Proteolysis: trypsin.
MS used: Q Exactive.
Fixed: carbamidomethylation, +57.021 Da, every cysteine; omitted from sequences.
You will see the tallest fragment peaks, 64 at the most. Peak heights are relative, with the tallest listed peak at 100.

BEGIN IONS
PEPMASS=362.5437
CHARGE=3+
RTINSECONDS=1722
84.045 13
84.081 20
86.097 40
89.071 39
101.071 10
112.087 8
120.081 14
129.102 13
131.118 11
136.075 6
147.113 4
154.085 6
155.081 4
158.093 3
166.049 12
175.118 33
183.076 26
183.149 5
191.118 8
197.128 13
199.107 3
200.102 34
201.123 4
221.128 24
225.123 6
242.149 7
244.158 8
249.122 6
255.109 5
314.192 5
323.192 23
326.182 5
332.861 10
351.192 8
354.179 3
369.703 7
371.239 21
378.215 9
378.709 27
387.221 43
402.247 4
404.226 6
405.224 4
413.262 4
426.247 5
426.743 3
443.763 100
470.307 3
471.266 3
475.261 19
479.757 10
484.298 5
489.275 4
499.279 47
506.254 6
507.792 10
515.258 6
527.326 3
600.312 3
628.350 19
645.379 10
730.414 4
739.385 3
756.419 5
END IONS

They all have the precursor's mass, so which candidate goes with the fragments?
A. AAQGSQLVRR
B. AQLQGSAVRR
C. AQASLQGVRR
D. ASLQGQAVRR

(B)
The counts of b and y ions that match are 2 for A, 7 for B, 5 for C and 2 for D.

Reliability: 99%
Annotated peaks: 84.045 [Imm-Q-NH3]; 86.097 [Imm-L/I]; 101.071 [Imm-Q]; 112.087 [Imm-R-NH3]; 158.093 [y1-NH3]; 175.118 [y1]; 183.076 [b2-NH3]; 200.102 [b2]; 242.149 [internal QL]; 314.192 [y2-NH3]; 323.192 [y6++]; 378.215 [y7-H2O++]; 378.709 [y7-NH3++]; 387.221 [y7++]; 413.262 [y3-NH3]; 443.763 [y8++]; 484.298 [y4-NH3]; 499.279 [y9-NH3++]; 507.792 [y9++]; 628.350 [y6-NH3]; 645.379 [y6]